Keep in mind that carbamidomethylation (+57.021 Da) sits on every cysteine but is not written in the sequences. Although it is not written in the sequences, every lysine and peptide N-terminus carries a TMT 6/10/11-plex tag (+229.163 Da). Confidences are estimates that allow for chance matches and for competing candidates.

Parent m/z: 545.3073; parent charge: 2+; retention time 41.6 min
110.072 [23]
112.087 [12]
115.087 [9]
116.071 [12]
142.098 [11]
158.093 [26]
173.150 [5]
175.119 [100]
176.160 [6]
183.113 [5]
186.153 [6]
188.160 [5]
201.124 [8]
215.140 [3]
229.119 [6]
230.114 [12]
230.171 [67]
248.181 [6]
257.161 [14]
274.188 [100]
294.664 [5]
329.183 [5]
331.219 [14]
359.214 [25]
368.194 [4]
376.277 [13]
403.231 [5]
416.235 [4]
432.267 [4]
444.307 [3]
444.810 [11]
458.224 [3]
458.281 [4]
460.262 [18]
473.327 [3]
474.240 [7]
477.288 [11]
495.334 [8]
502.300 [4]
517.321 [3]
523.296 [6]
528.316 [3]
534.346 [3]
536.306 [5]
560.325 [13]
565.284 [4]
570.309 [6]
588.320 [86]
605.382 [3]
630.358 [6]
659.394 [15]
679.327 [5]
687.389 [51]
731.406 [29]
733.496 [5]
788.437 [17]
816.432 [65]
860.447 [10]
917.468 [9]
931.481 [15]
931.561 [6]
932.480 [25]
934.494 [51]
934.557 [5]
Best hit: ETQVEVR 0.99
Modifications: only the fixed ones; Chemical formula: C43[13C]4H81N12[15N]O16; Mass error: -2.6 ppm; Cleavages seen: 6 of 6; Species: Saccharomyces cerevisiae; Observed mass: 1088.600 Da; Order not shown by the fragments: none
Ions assigned: 175.119 y1; 274.188 y2; 403.231 y3; 502.300 y4; 630.358 y5; 731.406 y6; 359.214 b1; 460.262 b2; 588.320 b3; 687.389 b4; 816.432 b5; 158.093 y1-NH3; 257.161 y2-NH3; 570.309 b3-H2O; 331.219 a1; 432.267 a2; 560.325 a3; 659.394 a4; 788.437 a5; 536.306 parent-H2O++; 201.124 int VE-CO; 229.119 int VE; 230.114 int TQ; 329.183 int TQV; 458.224 int TQVE; 112.087 immonium R-NH3; 230.171 whole tag

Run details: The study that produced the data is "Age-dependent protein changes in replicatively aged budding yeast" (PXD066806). The origin of the sample is Saccharomyces cerevisiae. Recorded for this sample: strain: BY4743 (diploid); material: isolated nuclei. Peptides were produced with trypsin as the protease. Mass spectrometer used: Q Exactive.